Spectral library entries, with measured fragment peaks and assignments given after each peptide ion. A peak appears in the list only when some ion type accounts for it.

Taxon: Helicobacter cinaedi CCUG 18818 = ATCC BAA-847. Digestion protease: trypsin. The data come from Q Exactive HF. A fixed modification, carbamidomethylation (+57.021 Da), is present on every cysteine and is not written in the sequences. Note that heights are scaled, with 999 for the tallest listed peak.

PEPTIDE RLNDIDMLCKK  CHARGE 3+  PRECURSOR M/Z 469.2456
(104.053, 53) <immonium M>|(129.102, 453) <y1-H2O>
(130.086, 103) <y1-NH3>|(133.043, 48) <immonium C(cam)>
(147.112, 123) <y1>|(257.197, 37) <y2-H2O>
(270.193, 59) <b2>|(275.207, 155) <y2>
(360.159, 40) <int(IDM)>|(384.234, 129) <b3>
(435.238, 195) <y3>|(482.235, 85) <b4-NH3>
(499.261, 999) <b4>|(548.323, 159) <y4>
(612.346, 56) <b5>|(679.362, 115) <y5>
(710.340, 30) <b6-NH3>|(727.373, 271) <b6>
(794.387, 185) <y6>|(858.413, 47) <b7>
Chance of being right: 0.90

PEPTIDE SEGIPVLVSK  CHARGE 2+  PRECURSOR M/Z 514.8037
(102.055, 29) <immonium E>|(129.103, 84) <y1-H2O>
(130.087, 24) <y1-NH3>|(143.118, 241) <int(GI-CO)>
(147.113, 69) <y1>|(169.134, 116) <int(PV-CO)>
(171.113, 16) <int(GI)>|(185.166, 30) <int(VL-CO)>
(187.071, 20) <int(EG)>|(189.087, 519) <a2>
(197.129, 258) <int(PV)>|(199.071, 21) <b2-H2O>
(213.159, 29) <int(VL)>|(216.134, 28) <y2-H2O>
(217.082, 604) <b2>|(234.145, 160) <y2>
(256.093, 66) <b3-H2O>|(268.165, 20) <int(GIP)>
(274.103, 901) <b3>|(300.193, 25) <int(LVS)>
(310.212, 479) <int(IPV)>|(321.714, 84) <y6²⁺>
(333.213, 190) <y3>|(359.192, 221) <a4>
(367.234, 41) <int(GIPV)>|(387.189, 22) <b4>
(409.280, 196) <int(PVLV)>|(446.298, 179) <y4>
(496.316, 66) <int(PVLVS)>|(545.365, 49) <y5>
(624.408, 33) <y6-H2O>|(642.419, 999) <y6>
(755.496, 16) <y7>|(812.526, 188) <y8>
Chance of being right: 0.99

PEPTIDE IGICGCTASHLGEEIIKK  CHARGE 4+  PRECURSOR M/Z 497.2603
(102.055, 81) <immonium E>|(110.072, 217) <immonium H>
(129.102, 999) <y1-H2O>|(130.087, 247) <y1-NH3>
(133.043, 291) <immonium C(cam)>|(143.118, 531) <a2>
(147.113, 416) <y1>|(171.113, 192) <b2>
(275.208, 229) <y2>|(296.136, 75) <int(ASH)>
(331.143, 82) <int(GIC)>|(378.092, 74) <int(CGC)>
(388.292, 137) <y3>|(429.199, 58) <int(LGEE)>
(501.375, 55) <y4>|(663.374, 106) <y12²⁺>
(771.898, 83) <y14²⁺>|(772.404, 126) <y14²⁺+i>
(816.481, 257) <y7>|(851.919, 65) <y15²⁺>
(929.569, 114) <y8>
Chance of being right: 0.99

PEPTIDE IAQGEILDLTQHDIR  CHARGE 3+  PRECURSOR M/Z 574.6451
(101.071, 253) <immonium Q>|(102.056, 57) <immonium E>
(110.072, 48) <immonium H>|(157.134, 374) <a2>
(158.092, 50) <y1-NH3>|(175.119, 311) <y1>
(185.129, 228) <b2>|(257.125, 52) <int(AQG)>
(262.140, 93) <y4-NH3²⁺>|(288.203, 999) <y2>
(297.120, 70) <int(QGE-H2O)>|(300.154, 196) <int(GEI)>
(313.187, 85) <b3>|(315.130, 182) <int(QGE)>
(342.205, 109) <int(ILD)>|(385.201, 85) <y6²⁺>
(403.233, 113) <y3>|(428.214, 69) <int(QGEI)>
(441.740, 161) <y7²⁺>|(499.256, 151) <b5>
(540.288, 248) <y4>|(555.798, 230) <y9²⁺>
(612.338, 142) <b6>|(668.349, 322) <y5>
(705.376, 74) <y12²⁺>|(760.396, 70) <y13-H2O²⁺>
(760.898, 81) <y13-NH3²⁺>|(769.393, 545) <y6>
(804.925, 68) <y14²⁺>|(882.481, 423) <y7>
(980.486, 52) <y8-NH3>|(997.506, 653) <y8>
(1110.590, 485) <y9>|(1223.685, 171) <y10>
(1409.754, 51) <y12>
Chance of being right: 0.99

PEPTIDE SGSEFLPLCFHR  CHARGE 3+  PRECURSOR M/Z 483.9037
(102.055, 37) <immonium E>|(110.072, 67) <immonium H>
(117.066, 148) <a2>|(120.081, 348) <immonium F>
(127.050, 25) <b2-H2O>|(133.043, 32) <immonium C(cam)>
(145.061, 204) <b2>|(158.093, 21) <y1-NH3>
(175.119, 201) <y1>|(183.149, 220) <int(LP-CO)>
(189.087, 124) <int(SE-CO)>|(199.071, 70) <int(SE-H2O)>
(204.099, 28) <a3>|(211.144, 86) <int(LP)>
(214.082, 80) <b3-H2O>|(217.082, 221) <int(SE)>
(232.093, 70) <b3>|(233.165, 147) <int(FL-CO)>
(249.123, 87) <int(EF-CO)>|(259.109, 34) <int(EF-H2O)>
(261.159, 30) <int(FL)>|(277.118, 79) <int(EF)>
(285.133, 16) <int(FH)>|(295.151, 32) <y2-NH3>
(301.631, 13) <y4-NH3²⁺>|(310.142, 25) <y4²⁺>
(312.178, 88) <y2>|(343.123, 74) <b4-H2O>
(346.140, 39) <int(SEF-H2O)>|(361.137, 27) <b4>
(364.150, 85) <int(SEF)>|(366.685, 31) <y5²⁺>
(371.175, 51) <int(PLC)>|(415.210, 516) <y6²⁺>
(421.174, 18) <int(GSEF)>|(442.217, 30) <y3-NH3>
(445.169, 40) <int(CFH)>|(459.245, 176) <y3>
(471.756, 50) <y7²⁺>|(490.190, 64) <b5-H2O>
(508.208, 28) <b5>|(602.250, 45) <y4-NH3>
(603.273, 64) <b6-H2O>|(619.277, 580) <y4>
(655.301, 30) <int(PLCFH)>|(732.362, 294) <y5>
(812.384, 66) <y6-NH3>|(829.414, 999) <y6>
(942.495, 75) <y7>|(1089.558, 31) <y8>
Chance of being right: 0.99